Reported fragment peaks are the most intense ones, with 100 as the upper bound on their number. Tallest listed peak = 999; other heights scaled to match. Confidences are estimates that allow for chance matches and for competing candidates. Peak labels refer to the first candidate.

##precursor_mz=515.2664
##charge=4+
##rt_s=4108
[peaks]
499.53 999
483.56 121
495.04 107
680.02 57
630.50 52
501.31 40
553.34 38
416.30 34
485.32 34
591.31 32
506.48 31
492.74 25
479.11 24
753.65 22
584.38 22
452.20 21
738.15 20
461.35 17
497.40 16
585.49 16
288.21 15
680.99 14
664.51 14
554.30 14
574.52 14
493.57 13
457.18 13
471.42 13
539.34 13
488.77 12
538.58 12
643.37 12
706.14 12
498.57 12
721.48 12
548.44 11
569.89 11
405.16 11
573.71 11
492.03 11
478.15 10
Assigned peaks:
| m/z | ion |
|---|---|
| 416.30 | y3 +QLR |
| 553.34 | y4 +H |
| 485.32 | b3 +[+229.1629]-TPG |
| 584.38 | b4 +V |
| 630.50 | b9++ |
| 680.02 | b10++ +V |
| 753.65 | b11++ +M[+15.9949] |
| 483.56 | b7-H2O++ |
| 554.30 | y4 iso1 |
Suggested sequence: [+229.1629]-TPGVM[+15.9949]DHYLVM[+15.9949]HQLR - confident
Modified residues: a TMT 6/10/11-plex tag on the N-terminus, oxidation on M5 and oxidation on M11 | Molecular formula: C87[13C]4H145N24[15N]O25S2 | Calculated monoisotopic mass: 2057.0389 Da | Intensity explained: 20% | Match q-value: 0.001 | Organism: Mus musculus | Precursor neutral mass: 2057.036 Da | Order taken from the database: T1-G3, M5-L9, Q13-R15

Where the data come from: The sample comes from Mus musculus. The proteins had been digested by trypsin. Setup: Orbitrap Fusion Lumos, CID. Expect fragment mass errors of up to 0.5 m/z.